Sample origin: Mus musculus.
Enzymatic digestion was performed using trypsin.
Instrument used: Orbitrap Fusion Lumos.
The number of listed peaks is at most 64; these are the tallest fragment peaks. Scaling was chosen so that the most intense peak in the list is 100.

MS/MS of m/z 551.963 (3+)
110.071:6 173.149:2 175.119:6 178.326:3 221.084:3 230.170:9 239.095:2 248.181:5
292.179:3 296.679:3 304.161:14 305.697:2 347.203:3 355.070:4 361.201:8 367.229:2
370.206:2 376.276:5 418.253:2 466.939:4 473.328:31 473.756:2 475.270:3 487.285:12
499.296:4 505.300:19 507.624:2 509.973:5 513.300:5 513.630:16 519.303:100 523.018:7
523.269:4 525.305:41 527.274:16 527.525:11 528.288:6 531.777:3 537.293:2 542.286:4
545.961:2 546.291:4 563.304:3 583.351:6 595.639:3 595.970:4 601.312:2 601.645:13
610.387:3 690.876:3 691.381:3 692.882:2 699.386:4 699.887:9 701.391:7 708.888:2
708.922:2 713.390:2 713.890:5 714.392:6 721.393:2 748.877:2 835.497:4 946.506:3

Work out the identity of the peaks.
mz,ion
110.071,imm. H
230.170,tag ion
296.679,b3-H3PO4^2
305.697,y3^2
361.201,b4-H3PO4^2
367.229,b1
376.276,y1
418.253,y5^2
473.328,y2
473.756,b6-H3PO4^2
519.303,parent-H3PO4^3
542.286,b7-H3PO4^2
545.961,parent-H2O^3
546.291,parent-H2O^3 isotope
610.387,y3
721.393,b4-H3PO4
835.497,y5
946.506,b6-H3PO4

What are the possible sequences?
[TMT6plex]-HRS[Phospho]EPQHPK[TMT6plex], 90%

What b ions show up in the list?
b1.

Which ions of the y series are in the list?
y1, y2, y3 and y5.